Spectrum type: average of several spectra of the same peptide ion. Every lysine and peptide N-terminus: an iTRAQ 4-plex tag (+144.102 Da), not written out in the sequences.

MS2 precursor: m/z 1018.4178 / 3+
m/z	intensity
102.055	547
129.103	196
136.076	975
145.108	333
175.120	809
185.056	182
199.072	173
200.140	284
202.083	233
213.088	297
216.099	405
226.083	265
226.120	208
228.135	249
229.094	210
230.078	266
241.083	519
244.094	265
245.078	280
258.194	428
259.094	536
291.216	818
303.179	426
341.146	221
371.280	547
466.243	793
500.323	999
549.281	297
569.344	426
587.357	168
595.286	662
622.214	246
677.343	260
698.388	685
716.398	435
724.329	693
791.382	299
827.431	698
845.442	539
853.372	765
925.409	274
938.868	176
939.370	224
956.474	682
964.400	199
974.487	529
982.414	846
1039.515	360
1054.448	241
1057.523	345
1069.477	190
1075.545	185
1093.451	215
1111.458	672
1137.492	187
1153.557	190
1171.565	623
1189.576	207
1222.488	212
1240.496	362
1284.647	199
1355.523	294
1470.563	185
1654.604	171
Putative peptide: IIESEEETNINS[+79.9663]DDEEEEEEYQR (90%); or IIESEEET[+79.9663]NINSDDEEEEEEYQR (5%)
Modified residues: phosphorylation on S12
Formula: C118[13C]3H186N30[15N]O59P
Theoretical neutral mass: 3052.2316 Da
Intensity explained: 74%
Order taken from the database: T8-N9, I10-S12
Fragment assignments for the first candidate: 102.055 imm(E), 136.076 imm(Y), 145.108 tag ion, 175.120 y1+, 200.140 internal-NI-CO, 216.099 internal-TN, 228.135 internal-NI, 241.083 internal-EE-H2O, 245.078 internal-DE, 258.194 b1+, 259.094 internal-EE, 303.179 y2+, 371.280 b2+, 466.243 y3+, 500.323 b3+, 569.344 b4-H2O+, 587.357 b4+, 595.286 y4+, 698.388 b5-H2O+, 716.398 b5+, 724.329 y5+, 827.431 b6-H2O+, 845.442 b6+, 853.372 y6+, 956.474 b7-H2O+, 964.400 y7-H2O+, 974.487 b7+, 982.414 y7+, 1057.523 b8-H2O+, 1093.451 y8-H2O+, 1111.458 y8+, 1171.565 b9-H2O+, 1189.576 b9+, 1222.488 y9-H2O+, 1240.496 y9+, 1284.647 b10-H2O+, 1355.523 y10+, 1470.563 y11+

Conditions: Sample: Plasmodium falciparum. Fragmentation | HCD.